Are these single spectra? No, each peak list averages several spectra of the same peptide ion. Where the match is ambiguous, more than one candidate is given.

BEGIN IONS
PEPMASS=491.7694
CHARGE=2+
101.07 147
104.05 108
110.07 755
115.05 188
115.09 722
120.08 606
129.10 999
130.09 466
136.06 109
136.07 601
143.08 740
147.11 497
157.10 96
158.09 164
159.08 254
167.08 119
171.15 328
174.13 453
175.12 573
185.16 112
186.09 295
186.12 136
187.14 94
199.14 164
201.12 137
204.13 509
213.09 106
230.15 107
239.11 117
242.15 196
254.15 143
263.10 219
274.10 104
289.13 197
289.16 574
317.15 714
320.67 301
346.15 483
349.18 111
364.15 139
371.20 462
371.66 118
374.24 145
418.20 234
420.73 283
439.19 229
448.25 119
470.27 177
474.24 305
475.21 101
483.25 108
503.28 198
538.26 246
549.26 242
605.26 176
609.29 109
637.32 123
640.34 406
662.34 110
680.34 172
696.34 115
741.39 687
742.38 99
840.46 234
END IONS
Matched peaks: 110.07: immonium H | 115.09: a1 | 129.10: y1-H2O | 130.09: y1-NH3 | 143.08: b1 | 147.11: y1 | 186.12: y2-H2O | 204.13: y2 | 242.15: b2 | 320.67: y6++ | 371.20: y7++ | 374.24: y4 | 420.73: y8++ | 439.19: int(THEA) | 483.25: parent-NH3++ | 503.28: y5 | 609.29: b5 | 640.34: y6 | 680.34: b6 | 741.39: y7 | 742.38: y7 isotope | 840.46: y8
Candidate: [+43.0058]-VVTHEAVGK (99%)
Intensity explained: 47%
Bonds covered: 8 of 8
Order not shown by the fragments: none

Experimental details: Taxon: Escherichia coli. Fragmentation method: HCD.